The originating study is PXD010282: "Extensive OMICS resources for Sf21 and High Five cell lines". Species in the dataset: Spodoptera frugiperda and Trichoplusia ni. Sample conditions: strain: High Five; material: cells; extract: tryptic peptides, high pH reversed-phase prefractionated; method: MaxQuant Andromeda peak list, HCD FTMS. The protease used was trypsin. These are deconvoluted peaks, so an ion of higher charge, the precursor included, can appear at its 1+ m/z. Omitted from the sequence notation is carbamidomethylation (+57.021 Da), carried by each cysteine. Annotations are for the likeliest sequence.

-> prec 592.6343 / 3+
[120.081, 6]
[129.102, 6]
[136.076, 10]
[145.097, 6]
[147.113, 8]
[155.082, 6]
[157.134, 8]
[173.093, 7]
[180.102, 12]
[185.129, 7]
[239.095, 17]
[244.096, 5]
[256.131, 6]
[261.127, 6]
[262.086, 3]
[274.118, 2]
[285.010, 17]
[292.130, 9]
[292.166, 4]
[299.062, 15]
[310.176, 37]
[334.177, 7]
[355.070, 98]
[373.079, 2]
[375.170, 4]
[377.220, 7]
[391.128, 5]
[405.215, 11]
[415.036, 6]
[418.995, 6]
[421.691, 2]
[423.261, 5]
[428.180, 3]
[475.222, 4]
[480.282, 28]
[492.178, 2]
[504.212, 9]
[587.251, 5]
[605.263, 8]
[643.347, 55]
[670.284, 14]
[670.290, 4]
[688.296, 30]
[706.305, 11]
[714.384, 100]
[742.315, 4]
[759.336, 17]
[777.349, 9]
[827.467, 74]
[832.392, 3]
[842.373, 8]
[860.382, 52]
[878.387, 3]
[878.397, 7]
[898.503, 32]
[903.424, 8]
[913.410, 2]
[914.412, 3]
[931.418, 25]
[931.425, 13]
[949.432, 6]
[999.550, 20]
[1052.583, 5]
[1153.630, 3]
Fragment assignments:
| m/z | ion |
|---|---|
| 147.113 | y(1) |
| 310.176 | y(2) |
| 423.261 | y(3) |
| 480.282 | y(4) |
| 643.347 | y(5) |
| 714.384 | y(6) |
| 827.467 | y(7) |
| 898.503 | y(8) |
| 999.550 | y(9) |
| 261.127 | b(2) |
| 375.170 | b(3) |
| 504.212 | b(4) |
| 605.263 | b(5) |
| 706.305 | b(6) |
| 777.349 | b(7) |
| 878.397 | b(8) |
| 949.432 | b(9) |
| 129.102 | y(1)-H2O |
| 292.166 | y(2)-H2O |
| 1052.583 | y(10)-H2O |
| 1153.630 | y(11)-H2O |
| 587.251 | b(5)-H2O |
| 688.296 | b(6)-H2O |
| 759.336 | b(7)-H2O |
| 860.382 | b(8)-H2O |
| 931.418 | b(9)-H2O |
| 145.097 | internal-TA-CO |
| 155.082 | internal-TA-H2O |
| 157.134 | internal-AL-CO |
| 173.093 | internal-TA |
| 185.129 | internal-AL |
| 262.086 | internal-M(ox)N |
| 292.130 | internal-AYG |
| 334.177 | internal-YGI |
| 391.128 | internal-M(ox)NE |
| 405.215 | internal-LAYG |
| 492.178 | internal-M(ox)NET |
| 136.076 | immonium Y |
Proposed sequence: LM(ox)NETTATALAYGIYK (high)
Modified residues: oxidation on M2; Molecular formula: C79H126N18O26S; Bond coverage: 14 of 15; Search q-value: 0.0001; Stretches of unproven order: L1-M2